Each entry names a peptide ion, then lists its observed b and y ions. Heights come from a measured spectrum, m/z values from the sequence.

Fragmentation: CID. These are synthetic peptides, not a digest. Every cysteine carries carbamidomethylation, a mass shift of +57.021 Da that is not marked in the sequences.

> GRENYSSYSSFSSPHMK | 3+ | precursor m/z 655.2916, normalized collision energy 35
686.329 (rel. int. 999) <y6+>
833.397 (rel. int. 693) <y7+>
920.429 (rel. int. 533) <y8+>
599.297 (rel. int. 519) <y5+>
843.861 (rel. int. 506) <b15++>
909.381 (rel. int. 506) <b16++>
512.265 (rel. int. 440) <y4+>
794.343 (rel. int. 386) <b7+>
957.406 (rel. int. 373) <b8+>
620.279 (rel. int. 346) <b5+>
1007.461 (rel. int. 333) <y9+>
504.234 (rel. int. 253) <y9++>
726.805 (rel. int. 253) <b13++>
1131.470 (rel. int. 226) <b10+>
415.212 (rel. int. 200) <y3+>
460.718 (rel. int. 186) <y8++>
629.282 (rel. int. 186) <y11++>
639.773 (rel. int. 186) <b11++>
417.202 (rel. int. 173) <y7++>
707.311 (rel. int. 173) <b6+>
522.723 (rel. int. 160) <b9++>
479.207 (rel. int. 146) <b8++>
585.766 (rel. int. 146) <y10++>
1044.438 (rel. int. 146) <b9+>
343.172 (rel. int. 133) <b3+>
566.239 (rel. int. 120) <b10++>
397.675 (rel. int. 107) <b7++>
683.289 (rel. int. 107) <b12++>
953.923 (rel. int. 93) <y16++>
278.153 (rel. int. 80) <y2+>
457.215 (rel. int. 80) <b4+>
775.331 (rel. int. 80) <b14++>
672.798 (rel. int. 53) <y12++>
300.152 (rel. int. 40) <y5++>
754.330 (rel. int. 40) <y13++>
811.351 (rel. int. 40) <y14++>
1170.525 (rel. int. 40) <y10+>
875.872 (rel. int. 27) <y15++>
1257.557 (rel. int. 27) <y11+>
1278.539 (rel. int. 27) <b11+>
214.130 (rel. int. 13) <b2+>
310.643 (rel. int. 13) <b5++>
354.159 (rel. int. 13) <b6++>

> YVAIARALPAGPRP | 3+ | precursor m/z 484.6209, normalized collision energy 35
595.362 (rel. int. 999) <y12++>
594.336 (rel. int. 360) <y6+>
429.763 (rel. int. 310) <b8++>
297.672 (rel. int. 230) <y6++>
263.139 (rel. int. 150) <b2+>
858.520 (rel. int. 90) <b8+>
503.301 (rel. int. 70) <y10++>
559.843 (rel. int. 60) <y11++>
745.436 (rel. int. 60) <b7+>
426.246 (rel. int. 40) <y4+>
373.221 (rel. int. 30) <b7++>
497.283 (rel. int. 30) <y5+>
542.319 (rel. int. 30) <b11++>
644.896 (rel. int. 30) <y13++>
334.176 (rel. int. 20) <b3+>
369.224 (rel. int. 20) <y3+>
447.260 (rel. int. 20) <b4+>
467.783 (rel. int. 20) <y9++>
513.808 (rel. int. 20) <b10++>

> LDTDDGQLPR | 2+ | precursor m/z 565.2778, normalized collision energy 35
451.222 (rel. int. 999) <y8++>
272.172 (rel. int. 925) <y2+>
901.437 (rel. int. 888) <y8+>
385.256 (rel. int. 592) <y3+>
858.384 (rel. int. 592) <b8+>
685.363 (rel. int. 444) <y6+>
800.390 (rel. int. 444) <y7+>
229.118 (rel. int. 296) <b2+>
745.300 (rel. int. 259) <b7+>
570.336 (rel. int. 222) <y5+>
445.193 (rel. int. 185) <b4+>
330.166 (rel. int. 148) <b3+>
508.736 (rel. int. 111) <y9++>
513.314 (rel. int. 111) <y4+>
1016.464 (rel. int. 111) <y9+>
175.119 (rel. int. 74) <y1+>
955.437 (rel. int. 37) <b9+>

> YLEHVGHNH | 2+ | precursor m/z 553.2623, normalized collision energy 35
464.200 (rel. int. 999) <y4+>
406.197 (rel. int. 733) <b3+>
642.325 (rel. int. 710) <b5+>
700.327 (rel. int. 666) <y6+>
418.706 (rel. int. 644) <b7++>
950.448 (rel. int. 644) <b8+>
415.189 (rel. int. 533) <y7++>
563.268 (rel. int. 466) <y5+>
277.155 (rel. int. 400) <b2+>
471.731 (rel. int. 377) <y8++>
829.370 (rel. int. 377) <y7+>
836.405 (rel. int. 355) <b7+>
543.256 (rel. int. 311) <b4+>
270.120 (rel. int. 266) <y2+>
350.177 (rel. int. 178) <b6++>
699.346 (rel. int. 178) <b6+>
407.179 (rel. int. 111) <y3+>
475.728 (rel. int. 89) <b8++>
156.077 (rel. int. 44) <y1+>

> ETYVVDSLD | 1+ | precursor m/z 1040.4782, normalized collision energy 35
907.441 (rel. int. 999) <b8+>
794.357 (rel. int. 192) <b7+>
592.298 (rel. int. 182) <b5+>
548.256 (rel. int. 131) <y5+>
707.325 (rel. int. 121) <b6+>
493.229 (rel. int. 81) <b4+>
647.325 (rel. int. 61) <y6+>
810.388 (rel. int. 61) <y7+>
394.161 (rel. int. 20) <b3+>

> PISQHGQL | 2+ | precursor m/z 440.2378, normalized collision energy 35
669.331 (rel. int. 999) <y6+>
374.690 (rel. int. 709) <b7++>
211.144 (rel. int. 240) <b2+>
563.294 (rel. int. 190) <b5+>
454.241 (rel. int. 100) <y4+>
782.416 (rel. int. 100) <y7+>
620.315 (rel. int. 80) <b6+>
748.374 (rel. int. 70) <b7+>
317.182 (rel. int. 50) <y3+>
426.235 (rel. int. 40) <b4+>
260.160 (rel. int. 30) <y2+>
298.176 (rel. int. 30) <b3+>
310.661 (rel. int. 30) <b6++>
282.150 (rel. int. 20) <b5++>
391.711 (rel. int. 20) <y7++>
582.299 (rel. int. 20) <y5+>
335.169 (rel. int. 10) <y6++>

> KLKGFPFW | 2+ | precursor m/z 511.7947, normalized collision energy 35
818.492 (rel. int. 999) <b7+>
409.750 (rel. int. 636) <b7++>
449.218 (rel. int. 558) <y3+>
574.371 (rel. int. 454) <b5+>
205.097 (rel. int. 415) <y1+>
894.487 (rel. int. 324) <y7+>
781.403 (rel. int. 182) <y6+>
370.281 (rel. int. 156) <b3+>
352.166 (rel. int. 143) <y2+>
671.424 (rel. int. 143) <b6+>
653.308 (rel. int. 78) <y5+>
242.186 (rel. int. 65) <b2+>
427.303 (rel. int. 65) <b4+>
447.747 (rel. int. 39) <y7++>
596.287 (rel. int. 39) <y4+>
336.216 (rel. int. 13) <b6++>

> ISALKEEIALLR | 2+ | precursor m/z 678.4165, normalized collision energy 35
542.840 (rel. int. 999) <y9++>
843.493 (rel. int. 772) <y7+>
971.588 (rel. int. 363) <y8+>
621.874 (rel. int. 307) <y11++>
578.358 (rel. int. 284) <y10++>
714.451 (rel. int. 272) <y6+>
472.324 (rel. int. 193) <y4+>
585.408 (rel. int. 193) <y5+>
486.298 (rel. int. 159) <y8++>
642.382 (rel. int. 148) <b6+>
513.340 (rel. int. 136) <b5+>
357.729 (rel. int. 91) <y6++>
534.819 (rel. int. 91) <b10++>
272.160 (rel. int. 79) <b3+>
401.287 (rel. int. 79) <y3+>
771.425 (rel. int. 79) <b7+>
884.509 (rel. int. 79) <b8+>
1181.714 (rel. int. 79) <b11+>
385.245 (rel. int. 57) <b4+>
591.361 (rel. int. 57) <b11++>
955.546 (rel. int. 57) <b9+>
1068.630 (rel. int. 57) <b10+>
1084.672 (rel. int. 57) <y9+>
288.203 (rel. int. 45) <y2+>
1155.710 (rel. int. 34) <y10+>
386.216 (rel. int. 23) <b7++>
478.277 (rel. int. 23) <b9++>

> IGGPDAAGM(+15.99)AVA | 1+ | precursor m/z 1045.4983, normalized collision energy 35
956.451 (rel. int. 999) <b11+>
857.382 (rel. int. 230) <b10+>
875.393 (rel. int. 190) <y10+>
786.345 (rel. int. 140) <b9+>
818.371 (rel. int. 80) <y9+>
582.288 (rel. int. 70) <b7+>
606.292 (rel. int. 30) <y7+>
511.251 (rel. int. 20) <b6+>
932.414 (rel. int. 20) <y11+>
440.214 (rel. int. 10) <b5+>
535.254 (rel. int. 10) <y6+>
639.310 (rel. int. 10) <b8+>

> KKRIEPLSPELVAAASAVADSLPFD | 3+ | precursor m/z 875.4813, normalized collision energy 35
1124.139 (rel. int. 999) <b22++>
378.166 (rel. int. 394) <y3+>
695.924 (rel. int. 242) <b12++>
1024.081 (rel. int. 182) <b20++>
766.962 (rel. int. 121) <b14++>
802.480 (rel. int. 121) <b15++>
931.049 (rel. int. 121) <b18++>
1067.597 (rel. int. 91) <b21++>
731.443 (rel. int. 61) <b13++>
966.568 (rel. int. 61) <b19++>
646.390 (rel. int. 30) <b11++>
845.996 (rel. int. 30) <b16++>

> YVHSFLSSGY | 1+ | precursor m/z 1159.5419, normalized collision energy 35
747.382 (rel. int. 999) <b6+>
897.410 (rel. int. 609) <y8+>
834.414 (rel. int. 430) <b7+>
978.468 (rel. int. 400) <b9+>
921.446 (rel. int. 310) <b8+>
634.298 (rel. int. 250) <b5+>
400.198 (rel. int. 120) <b3+>
487.230 (rel. int. 110) <b4+>
760.351 (rel. int. 50) <y7+>
996.479 (rel. int. 50) <y9+>
673.319 (rel. int. 40) <y6+>
526.251 (rel. int. 30) <y5+>

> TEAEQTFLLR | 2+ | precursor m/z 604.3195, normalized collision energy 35
548.355 (rel. int. 999) <y4+>
288.203 (rel. int. 836) <y2+>
920.436 (rel. int. 636) <b8+>
401.287 (rel. int. 599) <y3+>
1033.520 (rel. int. 454) <b9+>
660.284 (rel. int. 327) <b6+>
807.352 (rel. int. 254) <b7+>
175.119 (rel. int. 127) <y1+>
559.236 (rel. int. 73) <b5+>
231.098 (rel. int. 54) <b2+>
302.135 (rel. int. 36) <b3+>
489.274 (rel. int. 36) <y8++>
553.796 (rel. int. 36) <y9++>
649.403 (rel. int. 36) <y5+>
777.462 (rel. int. 36) <y6+>
906.504 (rel. int. 36) <y7+>
977.541 (rel. int. 36) <y8+>
431.177 (rel. int. 18) <b4+>

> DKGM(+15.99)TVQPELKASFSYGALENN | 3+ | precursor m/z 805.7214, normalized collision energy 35
1085.030 (rel. int. 999) <b20++>
1020.509 (rel. int. 979) <b19++>
963.967 (rel. int. 859) <b18++>
1086.518 (rel. int. 529) <y20++>
899.938 (rel. int. 509) <b16++>
1142.052 (rel. int. 480) <b21++>
774.890 (rel. int. 370) <b14++>
776.361 (rel. int. 270) <b7+>
701.356 (rel. int. 200) <b13++>
867.384 (rel. int. 200) <y8+>
928.448 (rel. int. 190) <b17++>
648.302 (rel. int. 180) <b6+>
820.402 (rel. int. 170) <y15++>
617.289 (rel. int. 160) <y6+>
780.352 (rel. int. 160) <y7+>
818.406 (rel. int. 140) <b15++>
489.230 (rel. int. 120) <y4+>
657.840 (rel. int. 90) <b12++>
1014.453 (rel. int. 90) <y9+>
884.431 (rel. int. 80) <y16++>
376.146 (rel. int. 70) <y3+>
1115.540 (rel. int. 70) <b10+>
622.321 (rel. int. 60) <b11++>
247.104 (rel. int. 50) <y2+>
707.354 (rel. int. 50) <y13++>
771.875 (rel. int. 50) <y14++>
984.489 (rel. int. 50) <y18++>
1002.456 (rel. int. 50) <b9+>
1172.522 (rel. int. 50) <y11+>
650.812 (rel. int. 40) <y12++>
1058.007 (rel. int. 40) <y19++>
1101.485 (rel. int. 40) <y10+>
324.655 (rel. int. 30) <b6++>
558.274 (rel. int. 30) <b10++>
560.267 (rel. int. 30) <y5+>
873.413 (rel. int. 30) <b8+>
933.965 (rel. int. 30) <y17++>
244.129 (rel. int. 20) <b2+>
448.186 (rel. int. 20) <b4+>
501.732 (rel. int. 20) <b9++>
549.234 (rel. int. 20) <b5+>
388.684 (rel. int. 10) <b7++>
437.210 (rel. int. 10) <b8++>
1300.617 (rel. int. 10) <y12+>

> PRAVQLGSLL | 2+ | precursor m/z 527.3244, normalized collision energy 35
461.777 (rel. int. 999) <b9++>
809.463 (rel. int. 480) <b8+>
665.409 (rel. int. 402) <b6+>
405.235 (rel. int. 350) <b8++>
424.267 (rel. int. 350) <b4+>
552.325 (rel. int. 272) <b5+>
245.186 (rel. int. 208) <y2+>
922.547 (rel. int. 208) <b9+>
502.324 (rel. int. 195) <y5+>
722.431 (rel. int. 182) <b7+>
389.239 (rel. int. 104) <y4+>
630.382 (rel. int. 91) <y6+>
361.719 (rel. int. 65) <b7++>
254.161 (rel. int. 52) <b2+>
332.218 (rel. int. 39) <y3+>
325.198 (rel. int. 26) <b3+>
800.488 (rel. int. 13) <y8+>